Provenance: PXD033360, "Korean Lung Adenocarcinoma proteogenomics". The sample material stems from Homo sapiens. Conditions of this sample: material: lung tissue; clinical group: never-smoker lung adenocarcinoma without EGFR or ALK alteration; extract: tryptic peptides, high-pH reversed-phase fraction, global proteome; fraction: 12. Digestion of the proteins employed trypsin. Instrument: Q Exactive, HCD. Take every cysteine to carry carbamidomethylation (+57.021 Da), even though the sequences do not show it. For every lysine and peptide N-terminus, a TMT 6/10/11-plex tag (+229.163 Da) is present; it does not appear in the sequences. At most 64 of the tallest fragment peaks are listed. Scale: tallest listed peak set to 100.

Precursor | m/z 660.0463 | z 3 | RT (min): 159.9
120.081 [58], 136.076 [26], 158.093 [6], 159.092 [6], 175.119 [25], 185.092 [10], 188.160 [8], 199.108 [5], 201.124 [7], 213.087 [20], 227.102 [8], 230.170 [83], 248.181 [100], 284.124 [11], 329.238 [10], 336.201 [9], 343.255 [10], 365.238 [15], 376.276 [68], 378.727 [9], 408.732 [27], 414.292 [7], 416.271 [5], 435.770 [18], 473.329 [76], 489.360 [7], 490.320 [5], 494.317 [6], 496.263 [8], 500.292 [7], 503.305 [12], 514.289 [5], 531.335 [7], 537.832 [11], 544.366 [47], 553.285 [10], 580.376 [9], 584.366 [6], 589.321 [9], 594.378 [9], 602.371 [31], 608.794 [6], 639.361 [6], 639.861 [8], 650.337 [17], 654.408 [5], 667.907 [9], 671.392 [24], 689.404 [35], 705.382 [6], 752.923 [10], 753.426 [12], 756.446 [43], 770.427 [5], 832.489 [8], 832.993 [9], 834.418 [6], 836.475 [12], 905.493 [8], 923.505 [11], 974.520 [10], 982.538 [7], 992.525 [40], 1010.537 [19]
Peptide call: VSSVSFSSIVPDAPK (prob. 99%)
Elemental formula: C84[13C]8H150N18[15N]2O27
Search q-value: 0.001
Observed mass: 1977.117 Da
Order taken from the database: I9-V10, P11-D12
Assignments:
  120.081 F immonium
  185.092 internal PD-CO
  201.124 internal SI
  213.087 internal PD
  230.170 whole tag
  284.124 internal PDA
  329.238 b1
  376.276 y1
  378.727 y5++
  416.271 b2
  473.329 y2
  503.305 b3
  544.366 y3
  584.366 b4-H2O
  602.371 b4
  671.392 b5-H2O
  689.404 b5
  756.446 y5
  836.475 b6
  905.493 b7-H2O
  923.505 b7
  982.538 a8
  992.525 b8-H2O
  1010.537 b8